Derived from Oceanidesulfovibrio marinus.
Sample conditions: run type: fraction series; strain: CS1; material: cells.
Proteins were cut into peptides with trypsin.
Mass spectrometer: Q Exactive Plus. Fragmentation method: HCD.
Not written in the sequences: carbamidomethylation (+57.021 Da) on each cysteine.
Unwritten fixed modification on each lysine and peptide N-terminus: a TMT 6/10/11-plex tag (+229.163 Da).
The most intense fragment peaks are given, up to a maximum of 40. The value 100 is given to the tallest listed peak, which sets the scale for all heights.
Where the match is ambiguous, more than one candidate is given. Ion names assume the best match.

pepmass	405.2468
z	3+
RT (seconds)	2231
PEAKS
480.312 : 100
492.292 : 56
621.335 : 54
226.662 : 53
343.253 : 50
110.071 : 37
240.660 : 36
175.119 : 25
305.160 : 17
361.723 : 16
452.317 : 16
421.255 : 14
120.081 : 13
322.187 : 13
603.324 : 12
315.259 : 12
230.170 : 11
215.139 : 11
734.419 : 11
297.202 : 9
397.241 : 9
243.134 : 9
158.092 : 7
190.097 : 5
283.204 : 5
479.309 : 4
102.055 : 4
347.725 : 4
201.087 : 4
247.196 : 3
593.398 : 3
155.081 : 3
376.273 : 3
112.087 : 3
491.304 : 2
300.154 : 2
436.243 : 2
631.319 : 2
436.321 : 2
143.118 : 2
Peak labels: {"y1 +R": 175.119, "y2 +F": 322.187, "y3 +V": 421.255, "y4 +A": 492.292, "y5 +E": 621.335, "y6 +L": 734.419, "y7++ +H": 436.243, "b1 +L": 343.253, "b2 +H": 480.312, "b2++": 240.660, "b3 +L": 593.398, "b3++": 297.202, "b4++ +E": 361.723, "b5++ +A": 397.241, "y1-NH3": 158.092, "y2-NH3": 305.160, "y5-H2O": 603.324, "a1": 315.259, "a2": 452.317, "int. EA": 201.087, "int. LE-CO": 215.139, "int. LE": 243.134, "int. EAV": 300.154, "immonium E": 102.055, "immonium H": 110.071, "immonium R-NH3": 112.087, "immonium F": 120.081, "intact tag": 230.170}
Proposed sequence: LHLEAVFR, very strong
PTMs: only the fixed ones | Elemental formula: C54[13C]4H93N14[15N]O13 | Cleavages seen: 7 of 7 | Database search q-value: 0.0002 | Observed mass: 1212.719 Da